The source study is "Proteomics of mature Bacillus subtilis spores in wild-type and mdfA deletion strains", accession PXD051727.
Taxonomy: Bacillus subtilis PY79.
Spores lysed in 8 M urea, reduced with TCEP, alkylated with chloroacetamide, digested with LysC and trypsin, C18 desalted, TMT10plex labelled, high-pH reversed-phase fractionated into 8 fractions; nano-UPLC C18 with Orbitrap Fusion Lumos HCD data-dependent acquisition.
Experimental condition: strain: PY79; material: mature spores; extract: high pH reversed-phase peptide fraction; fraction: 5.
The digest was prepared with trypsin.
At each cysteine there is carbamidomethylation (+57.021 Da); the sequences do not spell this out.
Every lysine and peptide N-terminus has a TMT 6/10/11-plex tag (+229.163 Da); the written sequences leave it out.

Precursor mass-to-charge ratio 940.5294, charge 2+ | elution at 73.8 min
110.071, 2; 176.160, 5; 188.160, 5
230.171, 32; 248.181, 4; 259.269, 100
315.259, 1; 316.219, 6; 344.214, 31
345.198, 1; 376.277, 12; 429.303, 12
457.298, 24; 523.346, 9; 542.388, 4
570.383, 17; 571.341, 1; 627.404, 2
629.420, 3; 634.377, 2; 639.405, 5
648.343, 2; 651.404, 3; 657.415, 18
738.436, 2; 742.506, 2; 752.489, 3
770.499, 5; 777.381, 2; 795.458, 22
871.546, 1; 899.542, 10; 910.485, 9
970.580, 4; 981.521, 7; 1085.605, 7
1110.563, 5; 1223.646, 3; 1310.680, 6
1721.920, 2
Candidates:
1) NLLSIEADGSQFK (0.99)
PTMs: only the fixed ones
Theoretical neutral mass: 1879.0457 Da
Matched intensity: 68%
Backbone bonds with an ion: 12 of 12
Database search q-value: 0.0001
From protein: Uncharacterized acyl--CoA ligase YtcI (ytcI, C0SPB0)
Observed mass: 1879.044 Da
Order not shown by the fragments: none
Peaks accounted for: 230.171 (cleaved tag), 344.214 (b1), 457.298 (b2), 795.458 (y5), 657.415 (b4), 570.383 (b3), 429.303 (a2), 376.277 (y1), 899.542 (b6), 523.346 (y2), 910.485 (y6), 1085.605 (b8), 981.521 (y7), 316.219 (a1), 1310.680 (y10), 639.405 (b4-H2O), 770.499 (b5), 1110.563 (y8), 542.388 (a3), 970.580 (b7), 752.489 (b5-H2O), 651.404 (y3), 629.420 (a4), 1223.646 (y9), 738.436 (y4), 742.506 (a5), 634.377 (y3-NH3), 871.546 (a6)